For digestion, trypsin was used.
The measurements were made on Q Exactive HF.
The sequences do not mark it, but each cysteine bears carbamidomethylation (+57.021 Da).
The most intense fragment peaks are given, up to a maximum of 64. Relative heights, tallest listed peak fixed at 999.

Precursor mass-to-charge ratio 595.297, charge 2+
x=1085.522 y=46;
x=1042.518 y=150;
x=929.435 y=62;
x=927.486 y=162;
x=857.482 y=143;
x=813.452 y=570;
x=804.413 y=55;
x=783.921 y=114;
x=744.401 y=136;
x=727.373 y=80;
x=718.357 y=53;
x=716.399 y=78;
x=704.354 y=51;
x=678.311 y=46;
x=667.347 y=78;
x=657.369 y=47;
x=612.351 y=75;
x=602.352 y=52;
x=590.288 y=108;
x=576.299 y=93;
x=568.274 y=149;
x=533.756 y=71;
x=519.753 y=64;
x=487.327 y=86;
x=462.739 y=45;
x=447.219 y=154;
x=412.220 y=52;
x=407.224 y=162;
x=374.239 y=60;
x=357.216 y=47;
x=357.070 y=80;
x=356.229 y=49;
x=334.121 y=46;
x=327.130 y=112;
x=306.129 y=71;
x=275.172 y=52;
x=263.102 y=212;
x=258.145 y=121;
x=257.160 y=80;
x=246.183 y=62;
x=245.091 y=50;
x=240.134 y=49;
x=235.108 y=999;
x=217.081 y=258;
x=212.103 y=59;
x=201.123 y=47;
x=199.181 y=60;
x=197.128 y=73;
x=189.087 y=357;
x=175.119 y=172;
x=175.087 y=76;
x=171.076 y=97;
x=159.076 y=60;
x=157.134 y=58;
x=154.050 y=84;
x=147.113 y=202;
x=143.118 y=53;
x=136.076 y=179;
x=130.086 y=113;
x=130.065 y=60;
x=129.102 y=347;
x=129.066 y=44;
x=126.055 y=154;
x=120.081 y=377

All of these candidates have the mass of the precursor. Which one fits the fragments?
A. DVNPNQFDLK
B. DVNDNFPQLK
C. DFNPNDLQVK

DFNPNDLQVK, listed as C. Count the b and y ions that match: 1 for A, 1 for B and 10 for C.

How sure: very high, 99%
Annotated peaks: 147.113 -> y1 | 246.183 -> y2 | 374.239 -> y3 | 487.327 -> y4 | 602.352 -> y5 | 716.399 -> y6 | 813.452 -> y7 | 407.224 -> y7^2 | 927.486 -> y8 | 263.102 -> b2 | 129.102 -> y1-H2O | 130.086 -> y1-NH3 | 356.229 -> y3-H2O | 357.216 -> y3-NH3 | 245.091 -> b2-H2O | 235.108 -> a2 | 212.103 -> internal NP | 327.130 -> internal PND | 568.274 -> internal PNDLQ | 120.081 -> F immonium